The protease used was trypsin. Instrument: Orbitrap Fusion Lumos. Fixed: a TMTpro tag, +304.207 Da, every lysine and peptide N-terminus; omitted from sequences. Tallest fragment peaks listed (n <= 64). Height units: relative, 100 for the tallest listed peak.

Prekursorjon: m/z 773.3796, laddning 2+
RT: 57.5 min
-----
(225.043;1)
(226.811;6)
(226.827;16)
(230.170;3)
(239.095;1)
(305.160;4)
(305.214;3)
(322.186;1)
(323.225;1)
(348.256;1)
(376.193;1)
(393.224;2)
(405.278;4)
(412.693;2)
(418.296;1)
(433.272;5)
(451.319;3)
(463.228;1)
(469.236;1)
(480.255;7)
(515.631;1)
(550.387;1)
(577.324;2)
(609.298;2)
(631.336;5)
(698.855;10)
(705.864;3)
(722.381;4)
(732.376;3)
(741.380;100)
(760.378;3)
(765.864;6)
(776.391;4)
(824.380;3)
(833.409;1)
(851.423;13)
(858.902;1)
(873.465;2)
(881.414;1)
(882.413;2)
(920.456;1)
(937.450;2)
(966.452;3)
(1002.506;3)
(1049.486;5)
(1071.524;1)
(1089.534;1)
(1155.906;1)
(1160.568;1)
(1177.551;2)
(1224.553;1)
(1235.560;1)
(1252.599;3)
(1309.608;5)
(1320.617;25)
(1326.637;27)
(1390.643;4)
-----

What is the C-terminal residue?
It is arginine (R).

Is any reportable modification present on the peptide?
Yes. To be listed: oxidation on M2.

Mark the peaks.
741.380 = precursor-CH4SO^2; 851.423 = y7; 480.255 = y4; 1049.486 = b6-NH3; 433.272 = b1; 631.336 = b3-CH4SO; 722.381 = y6; 305.160 = y2-NH3; 405.278 = a1; 824.380 = b4; 305.214 = cleaved tag; 966.452 = y8; 760.378 = b4-CH4SO; 1002.506 = b6-CH4SO; 393.224 = y3; 873.465 = b5-CH4SO; 937.450 = b5; 609.298 = y5; 833.409 = y7-H2O; 1089.534 = b7-CH4SO; 322.186 = y2; 1160.568 = b8-CH4SO; 463.228 = y4-NH3; 376.193 = y3-NH3

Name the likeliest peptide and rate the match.
QM(+15.99)DELESAFR, probability 0.99

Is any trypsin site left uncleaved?
None.